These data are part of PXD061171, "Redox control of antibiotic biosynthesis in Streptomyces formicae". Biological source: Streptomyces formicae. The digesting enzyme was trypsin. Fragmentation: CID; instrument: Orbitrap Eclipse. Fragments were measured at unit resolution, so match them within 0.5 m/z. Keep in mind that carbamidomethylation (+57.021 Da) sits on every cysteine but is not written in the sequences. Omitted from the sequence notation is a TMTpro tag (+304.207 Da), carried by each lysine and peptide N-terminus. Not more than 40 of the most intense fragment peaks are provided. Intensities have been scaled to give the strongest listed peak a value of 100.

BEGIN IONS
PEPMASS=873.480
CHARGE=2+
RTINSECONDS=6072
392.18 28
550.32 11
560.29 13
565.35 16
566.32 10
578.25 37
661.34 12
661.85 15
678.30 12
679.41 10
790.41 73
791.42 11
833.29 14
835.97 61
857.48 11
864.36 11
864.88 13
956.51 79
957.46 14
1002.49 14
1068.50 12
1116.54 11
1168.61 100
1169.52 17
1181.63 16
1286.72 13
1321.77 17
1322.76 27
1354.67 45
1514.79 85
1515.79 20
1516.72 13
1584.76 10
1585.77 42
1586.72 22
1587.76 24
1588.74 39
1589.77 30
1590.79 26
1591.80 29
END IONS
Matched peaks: 857.48 -> y8; 956.51 -> y9 +V; 1168.61 -> y11 +PD; 1354.67 -> y12 +W; 678.30 -> y12(2+); 392.18 -> b1 +S; 578.25 -> b2 +W; 790.41 -> b4 +PD; 1002.49 -> b6 +VL; 1116.54 -> b7 +N; 1286.72 -> b9 +GL; 1514.79 -> b11 +LD; 560.29 -> b2-H2O; 550.32 -> a2; 864.36 -> p-H2O(2+); 791.42 -> b4+i; 957.46 -> y9+i; 1169.52 -> y11+i; 1515.79 -> b11+i
Plausible peptides: {"SWPDVLNGLLDGR": "secure"}
Molecular formula: C72[13C]7H125N19[15N]2O23; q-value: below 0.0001; Measured neutral mass: 1744.945 Da; Stretches of unproven order: P3-D4, G8-L9, L10-D11, G12-R13